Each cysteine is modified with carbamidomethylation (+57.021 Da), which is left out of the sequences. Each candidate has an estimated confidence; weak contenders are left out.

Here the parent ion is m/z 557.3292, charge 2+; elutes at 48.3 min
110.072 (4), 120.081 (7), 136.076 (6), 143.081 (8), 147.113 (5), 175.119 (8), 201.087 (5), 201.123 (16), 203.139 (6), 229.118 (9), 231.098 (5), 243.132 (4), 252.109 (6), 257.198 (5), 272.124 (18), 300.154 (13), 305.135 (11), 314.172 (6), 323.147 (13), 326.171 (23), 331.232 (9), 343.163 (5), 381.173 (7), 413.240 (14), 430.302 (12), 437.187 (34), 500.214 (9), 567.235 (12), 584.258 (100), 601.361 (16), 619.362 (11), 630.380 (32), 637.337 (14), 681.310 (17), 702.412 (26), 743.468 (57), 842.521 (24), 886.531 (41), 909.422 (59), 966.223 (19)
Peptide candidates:
- AAEVLAEVLAK: 99%
Modifications: none
Chemical formula: C50H88N12O16
Calculated mass: 1112.6441 Da
Cleavages seen: 7 of 10
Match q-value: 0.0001
From protein: ADP-ribosylglycohydrolase (CHLRE_11g477950v5, A0A2K3D8I0)
Annotated peaks: 143.081 b2, 147.113 y1, 201.123 y2-NH3, 272.124 b3, 300.154 int AEV, 314.172 int LAE, 331.232 y3, 413.240 int AEVL, 430.302 y4, 630.380 y6, 743.468 y7

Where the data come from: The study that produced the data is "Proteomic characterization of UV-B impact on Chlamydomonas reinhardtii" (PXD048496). The analysed material came from Chlamydomonas reinhardtii. The sample: material: cells, membrane-enriched pellet; treatment: UV-B; time: 16 h; medium: High Salt Medium. Protein cleavage by trypsin. Analysis was carried out on Q Exactive HF.